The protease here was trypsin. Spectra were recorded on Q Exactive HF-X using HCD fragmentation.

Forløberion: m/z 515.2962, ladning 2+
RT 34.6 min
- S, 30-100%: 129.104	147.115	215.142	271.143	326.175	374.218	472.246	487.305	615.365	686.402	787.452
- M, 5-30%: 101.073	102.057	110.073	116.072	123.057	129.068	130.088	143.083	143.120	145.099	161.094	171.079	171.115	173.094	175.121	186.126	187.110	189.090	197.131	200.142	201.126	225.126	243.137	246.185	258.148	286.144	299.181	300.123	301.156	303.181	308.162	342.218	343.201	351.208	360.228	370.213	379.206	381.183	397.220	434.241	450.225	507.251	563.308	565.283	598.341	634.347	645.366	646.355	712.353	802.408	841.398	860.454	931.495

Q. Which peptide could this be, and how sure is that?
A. EITAQLAQR
Estimated confidence: very strong, 99%

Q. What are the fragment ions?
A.
- 101.073: Imm-Q
- 102.057: a1+
- 175.121: y1+
- 215.142: a2+
- 225.126: b2-H2O+
- 243.137: b2+
- 301.156: internal TAQ
- 303.181: y2+
- 326.175: b3-H2O+
- 374.218: y3+
- 487.305: y4+
- 598.341: y5-NH3+
- 615.365: y5+
- 686.402: y6+
- 787.452: y7+

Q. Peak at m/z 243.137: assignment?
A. m/z 243.137 is labelled b2+, which refers to the first 2 residues (EI), charge 1+.